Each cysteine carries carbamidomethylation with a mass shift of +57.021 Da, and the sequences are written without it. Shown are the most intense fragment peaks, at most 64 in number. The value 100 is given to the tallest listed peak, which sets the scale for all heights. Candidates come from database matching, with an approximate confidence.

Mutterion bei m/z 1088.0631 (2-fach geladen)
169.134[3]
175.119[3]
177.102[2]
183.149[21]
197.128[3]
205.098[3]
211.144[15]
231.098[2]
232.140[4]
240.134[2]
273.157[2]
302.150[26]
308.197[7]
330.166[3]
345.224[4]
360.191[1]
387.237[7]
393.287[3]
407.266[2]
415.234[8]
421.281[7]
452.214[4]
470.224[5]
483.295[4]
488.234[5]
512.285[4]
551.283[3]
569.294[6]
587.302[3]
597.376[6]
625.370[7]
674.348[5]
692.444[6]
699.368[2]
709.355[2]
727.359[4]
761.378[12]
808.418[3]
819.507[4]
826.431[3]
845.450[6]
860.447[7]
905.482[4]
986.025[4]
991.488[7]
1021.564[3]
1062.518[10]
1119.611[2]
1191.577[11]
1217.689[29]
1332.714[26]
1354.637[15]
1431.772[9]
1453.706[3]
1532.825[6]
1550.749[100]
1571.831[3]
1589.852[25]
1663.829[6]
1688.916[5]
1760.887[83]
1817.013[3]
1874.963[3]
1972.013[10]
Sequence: GFPLPLPVYEAMVSGEEALR (99%)
Formula: C100H155N23O29S; Cleavages seen: 14 of 19; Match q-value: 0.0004; Source protein: Gamma-glutamyltransferase (NEMVEDRAFT_v1g112072, A7SBB1); Position in protein: 125-144
Assignments:
internal PV-CO: 169.13
y1: 175.12
a2: 177.10
internal PL-CO: 183.15
internal PV: 197.13
b2: 205.10
internal PL: 211.14
b3: 302.15
internal PLP: 308.20
internal PVY: 360.19
a4: 387.24
internal PLPV: 407.27
b4: 415.23
internal PLPL: 421.28
b5: 512.29
a6: 597.38
b6: 625.37
y6: 674.35
internal PLPVYE: 699.37
y13++: 727.36
y7: 761.38
y8: 860.45
y18++: 986.03
y9: 991.49
y10: 1062.52
y11: 1191.58
y12: 1354.64
y13: 1453.71
y14: 1550.75
y15: 1663.83
y16: 1760.89

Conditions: Sample: Nematostella vectensis. The enzyme used for digestion was trypsin. Measurements were performed with Q Exactive as the instrument. The software merged each recognised isotope cluster into one peak at charge 1.